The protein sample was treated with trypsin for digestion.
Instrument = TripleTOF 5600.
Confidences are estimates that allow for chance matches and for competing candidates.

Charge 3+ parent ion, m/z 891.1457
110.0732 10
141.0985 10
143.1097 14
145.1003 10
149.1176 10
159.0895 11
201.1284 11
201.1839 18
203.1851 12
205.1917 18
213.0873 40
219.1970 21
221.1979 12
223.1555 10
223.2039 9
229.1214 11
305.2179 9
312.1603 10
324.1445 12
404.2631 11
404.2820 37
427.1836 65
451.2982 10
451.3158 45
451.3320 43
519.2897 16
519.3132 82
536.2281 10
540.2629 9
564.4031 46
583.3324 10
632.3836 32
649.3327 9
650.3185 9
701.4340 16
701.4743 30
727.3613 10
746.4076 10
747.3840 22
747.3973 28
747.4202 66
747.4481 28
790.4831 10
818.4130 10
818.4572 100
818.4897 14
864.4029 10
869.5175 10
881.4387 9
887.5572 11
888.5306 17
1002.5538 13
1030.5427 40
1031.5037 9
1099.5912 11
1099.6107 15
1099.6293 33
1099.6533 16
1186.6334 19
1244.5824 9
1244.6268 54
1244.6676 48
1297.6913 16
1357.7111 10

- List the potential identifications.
  [iTRAQ8plex]-VDIDAPDVDIQSPDWHLK[iTRAQ8plex]
Est. probability: 0.99

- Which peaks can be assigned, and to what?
  b5 at 818.4572, b2 at 519.3132, b4 at 747.4202, internal-PDVD at 427.1836, b9 at 1244.6268, y2 at 564.4031, y1 at 451.3158, b7 at 1030.5427, internal-PD at 213.0873, b1 at 404.2820, y6 at 1099.6293, b3 at 632.3836, y3 at 701.4743, y7 at 1186.6334, y8-NH3 at 1297.6913, y5 at 1002.5538, internal-WH at 324.1445, imm W at 159.0895, y4 at 887.5572, b10 at 1357.7111, internal-PDWH at 536.2281, imm H at 110.0732

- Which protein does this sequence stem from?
  AHNAK nucleoprotein (AHNAK, A0ABI8ARF9), residues 2402 to 2419.

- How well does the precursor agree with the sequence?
  Calculation gives m/z 891.1444, hence an error of +1.4 ppm.

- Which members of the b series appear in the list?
  b1, b2, b3, b4, b5, b7, b9 and b10.

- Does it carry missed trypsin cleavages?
  It has none.